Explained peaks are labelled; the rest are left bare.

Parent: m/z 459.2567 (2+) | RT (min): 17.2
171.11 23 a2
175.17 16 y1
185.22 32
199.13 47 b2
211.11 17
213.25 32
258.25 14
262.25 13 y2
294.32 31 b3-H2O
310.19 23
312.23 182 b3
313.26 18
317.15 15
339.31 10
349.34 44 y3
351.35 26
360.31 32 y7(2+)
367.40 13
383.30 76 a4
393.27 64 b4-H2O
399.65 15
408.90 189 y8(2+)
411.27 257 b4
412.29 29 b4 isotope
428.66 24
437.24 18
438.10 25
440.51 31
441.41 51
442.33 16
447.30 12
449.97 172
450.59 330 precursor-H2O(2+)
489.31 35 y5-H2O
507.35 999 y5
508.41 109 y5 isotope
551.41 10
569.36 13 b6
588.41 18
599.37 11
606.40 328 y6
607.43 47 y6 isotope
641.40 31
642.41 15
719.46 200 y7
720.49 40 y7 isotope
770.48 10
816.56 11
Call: TPLVGTSSR (prob. 99%)
Intensity explained: 82%
Backbone bonds with an ion: 7 of 8
Measured neutral mass: 916.499 Da

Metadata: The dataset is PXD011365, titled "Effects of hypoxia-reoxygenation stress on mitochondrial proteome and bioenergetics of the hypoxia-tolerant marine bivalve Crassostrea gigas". The biological material was derived from Magallana gigas. The study asks how hypoxia-reoxygenation stress changes mitochondrial function and the mitochondrial proteome and phosphoproteome of the hypoxia-tolerant Pacific oyster. Gill mitochondria from oysters exposed to normoxia (control), 24 h hypoxia, or hypoxia followed by 1 h reoxygenation were analysed. Total mitochondrial proteome (n=3 per condition) and phosphoprotein-enriched fractions (n=5 per condition) were measured. Sample details: material: gill mitochondria. Enzyme: trypsin. The experiment used CID for fragmentation. The fragment scans are low resolution (about ±0.5 m/z).